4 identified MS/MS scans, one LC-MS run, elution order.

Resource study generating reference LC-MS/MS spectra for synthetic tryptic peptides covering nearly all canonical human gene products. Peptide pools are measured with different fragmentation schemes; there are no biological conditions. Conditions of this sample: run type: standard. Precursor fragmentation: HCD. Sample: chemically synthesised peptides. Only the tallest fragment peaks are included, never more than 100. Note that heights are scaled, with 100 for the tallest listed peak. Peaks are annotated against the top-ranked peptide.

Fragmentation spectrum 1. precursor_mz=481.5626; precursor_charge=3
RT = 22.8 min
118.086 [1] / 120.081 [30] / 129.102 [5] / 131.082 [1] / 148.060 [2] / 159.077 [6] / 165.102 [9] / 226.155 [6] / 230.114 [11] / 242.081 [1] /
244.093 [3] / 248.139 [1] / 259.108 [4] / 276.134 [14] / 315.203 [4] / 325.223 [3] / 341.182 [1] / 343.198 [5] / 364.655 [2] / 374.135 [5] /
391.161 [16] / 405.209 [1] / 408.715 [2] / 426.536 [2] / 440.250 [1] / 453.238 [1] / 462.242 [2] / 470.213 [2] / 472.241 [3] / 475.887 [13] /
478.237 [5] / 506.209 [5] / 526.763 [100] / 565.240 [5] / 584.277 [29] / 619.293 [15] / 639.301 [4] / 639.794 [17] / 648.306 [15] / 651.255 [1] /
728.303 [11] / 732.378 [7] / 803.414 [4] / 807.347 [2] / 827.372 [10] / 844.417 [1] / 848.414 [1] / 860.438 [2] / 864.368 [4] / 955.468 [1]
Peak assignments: 148.060 = y1 +E, 405.209 = y3 +TR, 565.240 = y4 +C[+57.0215], 728.303 = y5 +Y, 364.655 = y5(2+), 827.372 = y6 +V, 955.468 = y7 +K, 478.237 = y7(2+), 526.763 = y8(2+) +P, 584.277 = y9(2+) +D, 276.134 = b2 +FQ, 391.161 = b3 +D, 259.108 = b2-NH3, 374.135 = b3-NH3, 860.438 = b7-H2O, 639.794 = b10-NH3(2+), 248.139 = a2, 475.887 = precursor-NH3(3+), 226.155 = int. PK, 244.093 = int. QD, 325.223 = int. PKV, 341.182 = int. DPK, 440.250 = int. DPKV, 120.081 = Imm-F
Proposed peptides:
1. FQDPKVYC[+57.0215]TRE	high, 99%

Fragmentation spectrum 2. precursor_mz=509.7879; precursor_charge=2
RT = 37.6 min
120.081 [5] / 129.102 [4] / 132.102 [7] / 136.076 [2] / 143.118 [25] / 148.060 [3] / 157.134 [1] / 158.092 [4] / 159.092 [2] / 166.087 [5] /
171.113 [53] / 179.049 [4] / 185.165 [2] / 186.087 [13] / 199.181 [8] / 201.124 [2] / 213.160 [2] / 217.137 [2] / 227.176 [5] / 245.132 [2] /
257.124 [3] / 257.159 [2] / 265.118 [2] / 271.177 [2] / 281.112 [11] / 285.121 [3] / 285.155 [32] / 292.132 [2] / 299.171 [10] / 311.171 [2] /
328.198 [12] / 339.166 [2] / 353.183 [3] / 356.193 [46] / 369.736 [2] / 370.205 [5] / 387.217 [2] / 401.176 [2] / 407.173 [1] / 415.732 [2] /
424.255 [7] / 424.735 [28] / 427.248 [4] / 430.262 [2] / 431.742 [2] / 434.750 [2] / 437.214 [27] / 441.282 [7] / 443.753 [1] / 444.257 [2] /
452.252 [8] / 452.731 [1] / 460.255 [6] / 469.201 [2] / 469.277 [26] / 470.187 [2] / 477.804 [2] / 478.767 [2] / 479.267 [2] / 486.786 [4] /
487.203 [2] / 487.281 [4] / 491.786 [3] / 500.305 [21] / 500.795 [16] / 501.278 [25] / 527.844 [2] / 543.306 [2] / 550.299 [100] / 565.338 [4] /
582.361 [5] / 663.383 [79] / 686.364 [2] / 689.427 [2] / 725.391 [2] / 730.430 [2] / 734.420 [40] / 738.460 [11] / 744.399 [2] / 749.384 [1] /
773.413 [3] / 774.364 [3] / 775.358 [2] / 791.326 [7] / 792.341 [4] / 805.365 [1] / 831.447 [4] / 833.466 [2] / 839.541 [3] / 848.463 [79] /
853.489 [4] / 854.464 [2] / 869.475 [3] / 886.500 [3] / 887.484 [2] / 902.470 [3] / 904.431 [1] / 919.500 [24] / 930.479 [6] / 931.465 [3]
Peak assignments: 166.087 = y1 +F, 281.112 = y2 +D, 437.214 = y3 +R, 550.299 = y4 +I, 663.383 = y5 +I, 734.420 = y6 +A, 848.463 = y7 +N, 424.735 = y7(2+), 919.500 = y8 +A, 460.255 = y8(2+), 171.113 = b2 +VA, 285.155 = b3 +N, 356.193 = b4 +A, 469.277 = b5 +I, 582.361 = b6 +I, 738.460 = b7 +R, 369.736 = b7(2+), 853.489 = b8 +D, 427.248 = b8(2+), 415.732 = y7-H2O(2+), 902.470 = y8-NH3, 339.166 = b4-NH3, 452.252 = b5-NH3, 565.338 = b6-NH3, 143.118 = a2, 257.159 = a3, 328.198 = a4, 441.282 = a5, 501.278 = precursor-NH3(2+), 158.092 = int. AN-CO, 186.087 = int. AN, 199.181 = int. II-CO, 227.176 = int. II, 257.124 = int. ANA, 299.171 = int. NAI, 120.081 = Imm-F
Proposed peptides:
1. VANAIIRDF	high, 99%

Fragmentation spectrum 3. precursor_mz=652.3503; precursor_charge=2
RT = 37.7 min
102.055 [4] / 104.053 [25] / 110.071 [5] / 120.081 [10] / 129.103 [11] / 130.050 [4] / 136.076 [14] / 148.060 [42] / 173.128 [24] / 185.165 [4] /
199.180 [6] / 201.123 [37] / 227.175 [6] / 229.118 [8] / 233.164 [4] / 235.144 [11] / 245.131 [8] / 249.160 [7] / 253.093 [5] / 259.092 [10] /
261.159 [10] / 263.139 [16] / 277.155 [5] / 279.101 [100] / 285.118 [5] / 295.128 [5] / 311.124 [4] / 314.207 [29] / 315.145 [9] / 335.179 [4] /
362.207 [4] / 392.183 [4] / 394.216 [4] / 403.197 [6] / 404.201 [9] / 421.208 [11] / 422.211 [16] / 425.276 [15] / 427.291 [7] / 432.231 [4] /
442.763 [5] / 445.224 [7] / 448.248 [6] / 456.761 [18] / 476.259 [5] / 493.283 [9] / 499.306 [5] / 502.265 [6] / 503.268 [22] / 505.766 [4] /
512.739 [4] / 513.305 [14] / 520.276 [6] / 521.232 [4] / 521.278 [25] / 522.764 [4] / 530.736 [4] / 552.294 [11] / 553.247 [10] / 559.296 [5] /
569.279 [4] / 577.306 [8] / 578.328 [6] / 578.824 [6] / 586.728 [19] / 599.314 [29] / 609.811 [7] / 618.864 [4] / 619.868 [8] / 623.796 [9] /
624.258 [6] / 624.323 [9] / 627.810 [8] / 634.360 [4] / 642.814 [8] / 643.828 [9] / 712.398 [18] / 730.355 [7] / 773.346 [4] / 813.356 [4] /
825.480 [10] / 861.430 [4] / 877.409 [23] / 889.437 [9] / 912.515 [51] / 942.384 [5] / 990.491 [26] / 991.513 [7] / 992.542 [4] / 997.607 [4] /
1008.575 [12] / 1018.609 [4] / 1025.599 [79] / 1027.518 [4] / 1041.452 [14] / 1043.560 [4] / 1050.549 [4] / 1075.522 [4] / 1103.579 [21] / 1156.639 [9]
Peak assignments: 148.060 = y1 +E, 279.101 = y2 +M, 392.183 = y3 +I, 521.232 = y4 +E, 877.409 = y7 +KNN, 990.491 = y8 +I, 1103.579 = y9 +L, 552.294 = y9(2+), 201.123 = b2 +SL, 314.207 = b3 +L, 427.291 = b4 +I, 912.515 = b8, 456.761 = b8(2+), 1025.599 = b9 +I, 513.305 = b9(2+), 1156.639 = b10 +M, 578.824 = b10(2+), 130.050 = y1-H2O, 448.248 = b8-NH3(2+), 1008.575 = b9-NH3, 173.128 = a2, 997.607 = a9, 199.180 = int. LL-CO, 227.175 = int. LL, 245.131 = int. IM, 102.055 = Imm-E, 104.053 = Imm-M
Proposed peptides:
1. SLLIKNNEIME	high, 99%

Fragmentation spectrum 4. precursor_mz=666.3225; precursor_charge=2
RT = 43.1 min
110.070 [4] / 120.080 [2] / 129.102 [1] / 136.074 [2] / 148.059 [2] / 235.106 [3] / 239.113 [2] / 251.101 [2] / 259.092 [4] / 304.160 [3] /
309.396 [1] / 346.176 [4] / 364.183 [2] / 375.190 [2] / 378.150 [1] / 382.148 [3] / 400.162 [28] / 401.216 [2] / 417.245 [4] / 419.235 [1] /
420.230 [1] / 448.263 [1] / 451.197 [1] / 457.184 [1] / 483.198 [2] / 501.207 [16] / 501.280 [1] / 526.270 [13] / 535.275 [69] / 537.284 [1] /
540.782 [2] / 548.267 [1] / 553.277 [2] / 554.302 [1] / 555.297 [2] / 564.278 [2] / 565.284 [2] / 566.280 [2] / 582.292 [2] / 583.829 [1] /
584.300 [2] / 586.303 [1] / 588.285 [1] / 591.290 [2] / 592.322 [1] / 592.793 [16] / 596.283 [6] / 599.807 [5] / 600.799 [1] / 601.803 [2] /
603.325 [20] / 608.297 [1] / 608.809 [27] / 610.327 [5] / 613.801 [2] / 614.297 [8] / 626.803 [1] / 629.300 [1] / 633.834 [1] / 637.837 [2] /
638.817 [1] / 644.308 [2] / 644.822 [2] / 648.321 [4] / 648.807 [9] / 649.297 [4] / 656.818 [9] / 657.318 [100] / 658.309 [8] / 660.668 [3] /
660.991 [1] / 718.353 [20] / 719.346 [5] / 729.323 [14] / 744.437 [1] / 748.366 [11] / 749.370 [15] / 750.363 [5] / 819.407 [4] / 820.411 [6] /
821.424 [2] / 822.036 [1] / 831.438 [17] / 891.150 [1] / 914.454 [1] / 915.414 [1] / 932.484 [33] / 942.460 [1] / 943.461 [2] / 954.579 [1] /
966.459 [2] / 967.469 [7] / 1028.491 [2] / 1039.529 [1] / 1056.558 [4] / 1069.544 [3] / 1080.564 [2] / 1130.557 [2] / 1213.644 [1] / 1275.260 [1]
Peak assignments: 148.059 = y1 +E, 304.160 = y2 +R, 417.245 = y3 +L, 603.325 = y4 +W, 718.353 = y5 +D, 831.438 = y6 +I, 932.484 = y7 +T, 1069.544 = y8 +H, 535.275 = y8(2+), 608.809 = y9(2+) +F, 400.162 = b3 +DFH, 501.207 = b4 +T, 614.297 = b5 +I, 729.323 = b6 +D, 1028.491 = b8 +WL, 592.793 = b9(2+) +R, 586.303 = y4-NH3, 526.270 = y8-H2O(2+), 599.807 = y9-H2O(2+), 382.148 = b3-H2O, 483.198 = b4-H2O, 596.283 = b5-H2O, 235.106 = a2, 657.318 = precursor-H2O(2+), 239.113 = int. HT, 110.070 = Imm-H, 120.080 = Imm-F
Proposed peptides:
1. DFHTIDWLRE	high, 99%